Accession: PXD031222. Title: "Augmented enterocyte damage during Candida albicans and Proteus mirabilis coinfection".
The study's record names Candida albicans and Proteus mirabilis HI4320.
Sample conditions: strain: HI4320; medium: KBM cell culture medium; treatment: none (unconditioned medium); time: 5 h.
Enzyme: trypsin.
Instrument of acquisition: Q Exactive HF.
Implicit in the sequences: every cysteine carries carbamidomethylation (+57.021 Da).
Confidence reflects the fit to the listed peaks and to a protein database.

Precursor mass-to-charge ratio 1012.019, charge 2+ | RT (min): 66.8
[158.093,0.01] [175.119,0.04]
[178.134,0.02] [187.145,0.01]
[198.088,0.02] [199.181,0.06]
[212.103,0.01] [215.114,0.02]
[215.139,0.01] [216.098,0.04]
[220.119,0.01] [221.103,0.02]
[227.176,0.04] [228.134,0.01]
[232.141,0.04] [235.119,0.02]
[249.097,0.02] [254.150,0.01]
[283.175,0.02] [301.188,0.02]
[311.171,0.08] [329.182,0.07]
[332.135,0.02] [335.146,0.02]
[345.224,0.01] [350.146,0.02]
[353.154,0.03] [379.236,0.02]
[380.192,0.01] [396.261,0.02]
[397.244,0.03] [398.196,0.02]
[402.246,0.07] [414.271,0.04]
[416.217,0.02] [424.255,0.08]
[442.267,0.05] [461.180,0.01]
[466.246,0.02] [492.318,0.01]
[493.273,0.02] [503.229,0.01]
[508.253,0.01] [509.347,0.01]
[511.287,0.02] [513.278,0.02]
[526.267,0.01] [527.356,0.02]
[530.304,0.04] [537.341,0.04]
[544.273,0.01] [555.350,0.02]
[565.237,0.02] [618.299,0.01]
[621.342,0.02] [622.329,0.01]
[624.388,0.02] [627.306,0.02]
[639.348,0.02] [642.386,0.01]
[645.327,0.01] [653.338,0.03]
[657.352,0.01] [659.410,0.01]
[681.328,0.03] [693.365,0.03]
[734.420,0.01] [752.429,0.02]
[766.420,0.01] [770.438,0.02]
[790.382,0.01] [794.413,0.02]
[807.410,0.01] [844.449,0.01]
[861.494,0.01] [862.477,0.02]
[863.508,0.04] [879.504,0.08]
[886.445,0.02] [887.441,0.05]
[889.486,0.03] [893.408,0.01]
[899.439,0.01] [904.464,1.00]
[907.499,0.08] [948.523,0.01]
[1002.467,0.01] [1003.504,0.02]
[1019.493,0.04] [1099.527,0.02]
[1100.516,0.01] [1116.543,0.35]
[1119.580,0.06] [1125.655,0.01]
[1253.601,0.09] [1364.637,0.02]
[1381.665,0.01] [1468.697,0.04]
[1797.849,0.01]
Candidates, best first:
#1 LLGGTLSQHPDPNYQGLGR, high, 99%
PTMs: none | Chemical formula: C88H139N27O28 | Monoisotopic mass: 2022.0283 Da | Intensity explained: 80% | Cleavages seen: 15 of 18 | Taxon: Proteus mirabilis | Precursor neutral mass: 2022.023 Da | Order not shown by the fragments: G3-T5
Ion assignments:
mz,ion
904.464,y8+
1116.543,y10+
1253.601,y11+
879.504,a9+
424.255,b5-H2O+
907.499,b9+
311.171,internal-LSQ-H2O
402.246,y4+
329.182,internal-LSQ
199.181,a2+
1119.580,b11+
887.441,y8-NH3+
442.267,b5+
1468.697,y13+
175.119,y1+
227.176,b2+
232.141,y2+
216.098,internal-SQ
530.304,y5+
414.271,a5+
537.341,b6-H2O+
1019.493,y9+
353.154,internal-SQH
693.365,y6+
889.486,b9-H2O+
350.146,internal-HPD
770.438,b8+
752.429,b8-H2O+
527.356,a6+
555.350,b6+
1099.527,y10-NH3+
198.088,internal-SQ-H2O
235.119,internal-HP
1364.637,y12-NH3+
513.278,y5-NH3+
335.146,internal-SQH-H2O
1003.504,p-NH3++
215.114,y2-NH3+
627.306,y11++
1002.467,y9-NH3+
1381.665,y12+
618.299,y11-H2O++
158.093,y1-NH3+
228.134,internal-LGG
807.410,y7+
215.139,internal-TL
642.386,b7+
212.103,internal-PN
790.382,y7-NH3+
345.224,y3+
503.229,internal-PNYQ
187.145,internal-TL-CO